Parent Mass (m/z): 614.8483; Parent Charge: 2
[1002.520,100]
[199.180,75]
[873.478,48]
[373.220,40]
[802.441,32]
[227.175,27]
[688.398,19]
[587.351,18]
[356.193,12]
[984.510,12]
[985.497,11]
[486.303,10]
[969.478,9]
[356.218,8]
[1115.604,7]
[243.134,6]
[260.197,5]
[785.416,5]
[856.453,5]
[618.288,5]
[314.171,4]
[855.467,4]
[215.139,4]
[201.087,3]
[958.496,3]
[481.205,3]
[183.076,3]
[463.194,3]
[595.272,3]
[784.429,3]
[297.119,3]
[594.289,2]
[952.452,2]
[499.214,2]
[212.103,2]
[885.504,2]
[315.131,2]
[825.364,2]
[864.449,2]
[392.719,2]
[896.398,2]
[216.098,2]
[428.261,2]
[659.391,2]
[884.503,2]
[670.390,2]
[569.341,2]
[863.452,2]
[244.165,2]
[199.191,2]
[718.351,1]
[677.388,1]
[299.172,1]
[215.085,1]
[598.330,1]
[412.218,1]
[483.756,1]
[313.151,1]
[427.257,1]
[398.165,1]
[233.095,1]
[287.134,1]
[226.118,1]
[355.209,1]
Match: LIEANTTIPTR
Estimated confidence: very strong
Mods: none
Chemical formula: C53H93N15O18
Monoisotopic mass: 1227.6823 Da
Precursor mass error: -0.2 ppm
Explained intensity: 86%
Protein: Chaperone protein DnaK (dnaK, Q8KEP3)
Measured neutral mass: 1227.682 Da
Order taken from the database: P9-R11
Fragment annotation:
[1002.520,100] y9
[199.180,75] a2
[873.478,48] y8
[373.220,40] y3
[802.441,32] y7
[227.175,27] b2
[688.398,19] y6
[587.351,18] y5
[356.193,12] y3-NH3
[984.510,12] y9-H2O
[985.497,11] y9-NH3
[486.303,10] y4
[969.478,9] ?
[356.218,8] b3
[1115.604,7] y10
[243.134,6] int(IE)
[260.197,5] ?
[785.416,5] y7-NH3
[856.453,5] y8-NH3
[618.288,5] ?
[314.171,4] int(IEA)
[855.467,4] y8-H2O
[215.139,4] int(TI)
[201.087,3] int(EA)
[958.496,3] ?
[481.205,3] ?
[183.076,3] int(EA-H2O)
[463.194,3] ?
[595.272,3] ?
[784.429,3] y7-H2O
[297.119,3] int(EAN-H2O)
[594.289,2] ?
[952.452,2] ?
[499.214,2] ?
[212.103,2] ?
[885.504,2] ?
[315.131,2] int(EAN)
[825.364,2] ?
[864.449,2] ?
[392.719,2] y7-H2O(2+)
[896.398,2] ?
[216.098,2] int(NT)
[428.261,2] ?
[659.391,2] ?
[884.503,2] ?
[670.390,2] y6-H2O
[569.341,2] y5-H2O
[863.452,2] ?
[244.165,2] ?
[199.191,2] ?
[718.351,1] ?
[677.388,1] ?
[299.172,1] ?
[215.085,1] ?
[598.330,1] ?
[412.218,1] ?
[483.756,1] ?
[313.151,1] ?
[427.257,1] b4
[398.165,1] ?
[233.095,1] ?
[287.134,1] int(ANT)
[226.118,1] ?
[355.209,1] y3-H2O

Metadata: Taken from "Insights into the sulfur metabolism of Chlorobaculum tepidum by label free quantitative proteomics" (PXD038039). Organism: Chlorobaculum tepidum TLS. Label-free proteomics of the green sulfur bacterium Chlorobaculum tepidum at different metabolic states: sulfur production (10 h), start (20 h) and end (40 h) of sulfur consumption after incubation. Whole cell lysates and purified extracellular sulfur globules were analysed. Protein digestion was performed with trypsin. Precursor fragmentation: HCD.